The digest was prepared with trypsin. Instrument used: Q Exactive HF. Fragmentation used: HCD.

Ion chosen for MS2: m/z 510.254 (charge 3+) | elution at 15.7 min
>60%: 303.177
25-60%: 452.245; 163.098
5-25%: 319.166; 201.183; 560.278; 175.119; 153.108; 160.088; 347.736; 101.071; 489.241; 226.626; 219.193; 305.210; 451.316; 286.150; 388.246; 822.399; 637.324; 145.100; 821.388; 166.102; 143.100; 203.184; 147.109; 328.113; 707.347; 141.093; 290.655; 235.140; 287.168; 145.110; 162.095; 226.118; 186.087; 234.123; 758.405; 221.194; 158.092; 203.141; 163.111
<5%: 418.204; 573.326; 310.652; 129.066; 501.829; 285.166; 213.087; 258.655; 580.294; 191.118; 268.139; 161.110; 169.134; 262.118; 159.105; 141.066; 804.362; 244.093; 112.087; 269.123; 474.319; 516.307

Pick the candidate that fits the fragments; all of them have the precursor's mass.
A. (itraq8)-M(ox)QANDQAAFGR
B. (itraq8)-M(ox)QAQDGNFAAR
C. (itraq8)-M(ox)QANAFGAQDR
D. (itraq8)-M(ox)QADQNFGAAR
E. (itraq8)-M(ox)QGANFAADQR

Answer: E

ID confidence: 99%
Assigned peaks: y1+ = 175.12; y2+ = 303.18; y3+ = 418.20; y4+ = 489.24; y5+ = 560.28; y6+ = 707.35; y7+ = 821.39; b1+ = 452.25; b3+ = 637.32; b5+ = 822.40; y1-NH3+ = 158.09; y2-H2O+ = 285.17; y2-NH3+ = 286.15; y7-NH3+ = 804.36; b2-CH4SO+ = 516.31; b3-CH4SO+ = 573.33; b5-CH4SO+ = 758.41; imm. Q = 101.07; imm. R-NH3 = 112.09; tag ion = 305.21